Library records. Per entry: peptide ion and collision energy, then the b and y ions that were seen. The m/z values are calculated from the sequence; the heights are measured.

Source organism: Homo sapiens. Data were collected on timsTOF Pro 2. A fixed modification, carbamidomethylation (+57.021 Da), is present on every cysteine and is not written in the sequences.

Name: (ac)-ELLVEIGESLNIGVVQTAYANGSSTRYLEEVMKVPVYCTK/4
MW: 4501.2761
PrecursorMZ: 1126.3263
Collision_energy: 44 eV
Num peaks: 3
398.229 100 b3
1125.579 36 y9
1239.647 95 b11

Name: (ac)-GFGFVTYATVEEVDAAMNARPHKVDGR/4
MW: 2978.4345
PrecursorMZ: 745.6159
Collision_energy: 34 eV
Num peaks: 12
518.294 79 y9++
676.354 47 y12++
711.873 14 y13++
769.386 15 y14++
818.920 64 y15++
883.442 51 y16++
947.963 100 y17++
997.497 40 y18++
1048.021 50 y19++
1083.540 38 y20++
1165.071 50 y21++
1215.595 53 y22++

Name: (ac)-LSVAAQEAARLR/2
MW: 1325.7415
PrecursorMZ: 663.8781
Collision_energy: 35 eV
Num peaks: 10
243.134 30 b2
288.203 70 y2
413.239 62 b4
484.277 100 b5
612.335 15 b6
715.421 63 y6
843.480 83 y7
914.517 90 y8
985.554 14 y9
1084.622 99 y10

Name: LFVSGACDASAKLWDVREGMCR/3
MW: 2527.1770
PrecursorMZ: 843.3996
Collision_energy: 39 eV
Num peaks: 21
261.160 58 b2
360.228 27 b3
447.260 30 b4
454.215 91 y7++
504.282 26 b5
575.319 22 b6
652.254 22 y5
735.349 11 b7
804.393 13 y13++
850.376 23 b8
897.425 100 y15++
907.424 10 y7
977.440 57 y16++
1012.959 11 y17++
1041.469 89 y18++
1079.483 27 b11
1084.985 54 y19++
1134.520 75 y20++
1208.054 10 y21++
1321.614 11 y10
1621.768 26 b15

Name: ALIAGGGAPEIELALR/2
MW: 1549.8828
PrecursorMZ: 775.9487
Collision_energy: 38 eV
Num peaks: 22
288.203 16 y2
298.213 71 b3
359.240 30 y3
369.250 23 b4
426.271 7 b5
472.324 7 y4
483.293 34 b6
540.314 39 b7
601.367 24 y5
611.351 34 b8
714.451 7 y6
837.446 13 b10
843.493 16 y7
940.546 100 y8
1011.583 29 y9
1068.605 19 y10
1079.573 30 b12
1125.626 28 y11
1182.648 61 y12
1253.685 45 y13
1263.694 7 b14
1366.769 18 y14

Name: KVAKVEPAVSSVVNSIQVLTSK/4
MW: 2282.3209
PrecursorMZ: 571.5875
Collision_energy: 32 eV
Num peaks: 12
234.145 93 y2
335.193 60 y3
412.255 41 b8++
448.277 19 y4
461.790 45 b9++
548.822 81 b11++
655.414 55 b6
675.404 17 y6
804.970 17 b16++
823.504 100 b8
875.520 38 y8
989.563 40 y9

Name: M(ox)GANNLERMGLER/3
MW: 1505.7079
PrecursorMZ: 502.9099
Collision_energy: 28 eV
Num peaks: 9
381.208 21 y6++
445.729 81 y7++
474.267 41 y4
502.271 13 y8++
559.293 55 y9++
605.308 44 y5
616.314 100 y10++
651.833 25 y11++
680.344 74 y12++

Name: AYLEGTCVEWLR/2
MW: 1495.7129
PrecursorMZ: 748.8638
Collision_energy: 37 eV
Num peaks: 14
235.108 28 b2
288.203 28 y2
348.192 48 b3
474.282 68 y3
477.234 29 b4
534.256 16 b5
603.325 46 y4
635.304 28 b6
702.393 40 y5
862.424 16 y6
963.472 33 y7
1020.493 75 y8
1149.536 100 y9
1262.620 97 y10

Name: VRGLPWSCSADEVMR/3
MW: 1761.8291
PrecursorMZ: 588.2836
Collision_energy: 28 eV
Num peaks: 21
262.171 34 b5++
306.159 39 y2
355.211 38 b6++
398.727 54 b7++
405.228 52 y3
426.282 100 b4
484.202 20 y8++
522.258 38 b9++
523.335 8 b5
527.718 34 y9++
534.270 14 y4
615.290 34 b11++
649.297 51 y5
709.414 26 b6
720.334 80 y6
796.446 19 b7
807.367 74 y7
967.397 35 y8
1054.429 29 y9
1229.573 34 b11
1240.509 19 y10

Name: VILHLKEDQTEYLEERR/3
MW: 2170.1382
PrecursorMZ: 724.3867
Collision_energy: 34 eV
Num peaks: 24
326.244 19 b3
331.220 29 y2
417.266 11 b7++
433.230 58 y6++
460.263 17 y3
463.303 54 b4
576.387 52 b5
589.305 41 y4
612.304 66 y9++
653.854 18 b11++
669.818 22 y10++
702.389 8 y5
734.339 44 y11++
798.387 100 y12++
833.524 8 b7
854.929 21 y13++
856.449 18 b14++
865.453 20 y6
923.458 22 y14++
948.551 20 b8
980.000 36 y15++
1036.542 8 y16++
1223.601 30 y9
1306.700 19 b11

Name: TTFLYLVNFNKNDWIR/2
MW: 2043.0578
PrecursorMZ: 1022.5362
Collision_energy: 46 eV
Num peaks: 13
350.171 41 b3
463.255 14 b4
474.282 47 y3
626.318 41 b5
703.352 32 y5
739.403 100 b6
831.447 33 y6
945.490 33 y7
1092.558 42 y8
1099.582 15 b9
1206.601 73 y9
1305.670 26 y10
1418.754 31 y11

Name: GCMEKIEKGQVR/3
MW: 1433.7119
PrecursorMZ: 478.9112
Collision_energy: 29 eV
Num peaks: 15
358.706 26 y6++
402.246 32 y3
415.248 53 y7++
459.267 100 y4
478.142 30 b4
479.296 98 y8++
543.817 40 y9++
587.362 53 y5
606.237 24 b5
609.337 16 y10++
689.352 7 y11++
716.405 61 y6
829.489 28 y7
848.364 6 b7
957.584 24 y8

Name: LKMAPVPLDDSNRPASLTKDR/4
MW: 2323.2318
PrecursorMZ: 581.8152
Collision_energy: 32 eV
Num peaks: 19
373.227 66 b3
418.241 14 y3
444.251 64 y8++
444.264 51 b4
519.289 15 y4
541.317 30 b5
584.308 78 b11++
622.839 92 y11++
632.373 41 y5
640.385 88 b6
680.352 81 y12++
719.405 47 y6
737.866 81 y13++
790.442 69 y7
794.408 100 y14++
842.934 54 y15++
887.495 32 y8
892.469 86 y16++
976.513 45 y18++

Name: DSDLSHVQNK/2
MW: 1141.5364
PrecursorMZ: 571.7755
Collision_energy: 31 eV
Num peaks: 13
261.156 100 y2
318.093 34 b3
389.214 14 y3
488.283 66 y4
518.209 38 b5
625.342 14 y5
655.268 94 b6
712.374 31 y6
754.337 30 b7
825.458 14 y7
882.395 30 b8
940.485 97 y8
996.438 62 b9